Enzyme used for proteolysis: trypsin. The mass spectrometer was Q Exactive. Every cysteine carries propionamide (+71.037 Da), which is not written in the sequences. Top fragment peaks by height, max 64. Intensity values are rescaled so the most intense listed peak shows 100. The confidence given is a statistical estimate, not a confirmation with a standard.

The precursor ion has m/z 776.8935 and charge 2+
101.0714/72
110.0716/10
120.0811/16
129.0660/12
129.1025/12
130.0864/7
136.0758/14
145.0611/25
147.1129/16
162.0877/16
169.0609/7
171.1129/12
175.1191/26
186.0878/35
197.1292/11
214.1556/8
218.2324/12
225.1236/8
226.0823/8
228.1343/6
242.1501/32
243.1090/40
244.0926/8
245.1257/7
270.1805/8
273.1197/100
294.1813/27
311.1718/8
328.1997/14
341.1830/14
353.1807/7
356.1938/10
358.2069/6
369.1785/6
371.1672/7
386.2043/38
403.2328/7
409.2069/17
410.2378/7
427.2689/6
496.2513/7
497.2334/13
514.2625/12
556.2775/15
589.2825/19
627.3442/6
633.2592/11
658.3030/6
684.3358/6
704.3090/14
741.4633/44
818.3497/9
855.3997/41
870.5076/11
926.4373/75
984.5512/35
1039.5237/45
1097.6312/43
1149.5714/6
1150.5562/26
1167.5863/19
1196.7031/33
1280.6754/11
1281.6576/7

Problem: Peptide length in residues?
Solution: The peptide is 14 residues long.

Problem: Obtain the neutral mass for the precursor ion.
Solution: First m/z − 1.00728, then × 2: 1551.772 Da.

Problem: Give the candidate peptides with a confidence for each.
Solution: SGQLQIAGNQFDFK, high, 99%

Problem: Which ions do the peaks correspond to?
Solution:
273.12 b3
926.44 y8
101.07 immonium Q
1039.52 y9
855.40 y7
386.20 b4
242.15 internal QL
294.18 y2
1150.56 y10-NH3
145.06 b2
1167.59 y10
409.21 y3
120.08 immonium F
147.11 y1
556.28 y4
497.23 b5-NH3
129.07 internal AG
514.26 b5
129.10 y1-H2O
1280.68 y11
214.16 internal QL-CO
245.13 a3
371.17 internal AGNQ
130.09 y1-NH3
496.25 b5-H2O
369.18 b4-NH3
358.21 a4
1149.57 y10-H2O
627.34 b6
684.34 y5
Likely also present: GQGIVLNEPSVVAIR, charge 2, m/z 776.45; its peaks: y1 175.12, b2 186.09, b3 243.11, b4 356.19, y7 741.46, y8 870.51, y9 984.55, y10 1097.63, y11 1196.70